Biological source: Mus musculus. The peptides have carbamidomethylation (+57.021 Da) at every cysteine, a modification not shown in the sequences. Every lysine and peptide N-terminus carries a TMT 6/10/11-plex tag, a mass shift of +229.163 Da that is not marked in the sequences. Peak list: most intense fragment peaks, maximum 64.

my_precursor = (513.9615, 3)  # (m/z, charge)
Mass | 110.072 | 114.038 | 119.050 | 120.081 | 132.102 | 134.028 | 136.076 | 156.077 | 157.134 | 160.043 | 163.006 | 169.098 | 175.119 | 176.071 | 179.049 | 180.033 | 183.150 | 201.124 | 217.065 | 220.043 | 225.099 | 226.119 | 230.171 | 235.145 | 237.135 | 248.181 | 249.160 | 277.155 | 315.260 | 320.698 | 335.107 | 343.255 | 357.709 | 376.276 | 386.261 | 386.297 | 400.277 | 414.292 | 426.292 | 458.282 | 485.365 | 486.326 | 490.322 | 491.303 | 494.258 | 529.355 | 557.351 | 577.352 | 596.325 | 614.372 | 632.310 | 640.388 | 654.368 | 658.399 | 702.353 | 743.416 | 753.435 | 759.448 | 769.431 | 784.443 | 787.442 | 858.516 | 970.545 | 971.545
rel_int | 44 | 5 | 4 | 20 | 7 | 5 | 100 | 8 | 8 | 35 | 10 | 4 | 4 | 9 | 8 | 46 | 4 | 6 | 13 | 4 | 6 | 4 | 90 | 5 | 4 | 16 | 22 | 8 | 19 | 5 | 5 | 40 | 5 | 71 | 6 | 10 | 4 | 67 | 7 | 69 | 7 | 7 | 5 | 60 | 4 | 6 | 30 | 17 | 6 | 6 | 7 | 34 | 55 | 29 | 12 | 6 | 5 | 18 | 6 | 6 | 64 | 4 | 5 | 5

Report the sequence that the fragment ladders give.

Precursor neutral mass is 1538.863 Da (m/z 513.9615, charge state 3+).

y ladder, starting at 19.018 for water plus a proton, read from the C-terminus:
y1 376.276: +357.258 = K(+229.16)
y2 491.303: +115.027 = D
y3 654.368: +163.065 = Y
y4 753.435: +99.067 = V
The whole peptide (MH+) lies 786.43 above the last y ion, matching a gap (residues unknown)

b fragments, read from the N-terminus, starting with one proton (1.007):
b1 343.255: +342.248 = L/I with the terminal +229.16
b2 458.282: +115.027 = perhaps D
b3 557.351: +99.069 = V
b4 658.399: +101.048 = T
b5 787.442: +129.043 = E

Partial sequence: L[gap 115.027]VTEVYDK. Leu and Ile weigh the same, so both are written L.

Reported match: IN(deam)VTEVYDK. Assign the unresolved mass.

N(deam) accounts for the 115.027 gap (calc. 115.027).
Its calculated mass is 1538.860 Da, and the precursor gives 1538.863.

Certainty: 0.99
Explained peaks: y1+ (376.28) | y2+ (491.30) | y3+ (654.37) | y4+ (753.44) | b1+ (343.26) | b2+ (458.28) | b3+ (557.35) | b4+ (658.40) | b5+ (787.44) | b4-H2O+ (640.39) | b5-H2O+ (769.43) | a1+ (315.26) | a3+ (529.36) | a5+ (759.45) | internal-VT (201.12) | Y immonium (136.08) | whole tag (230.17)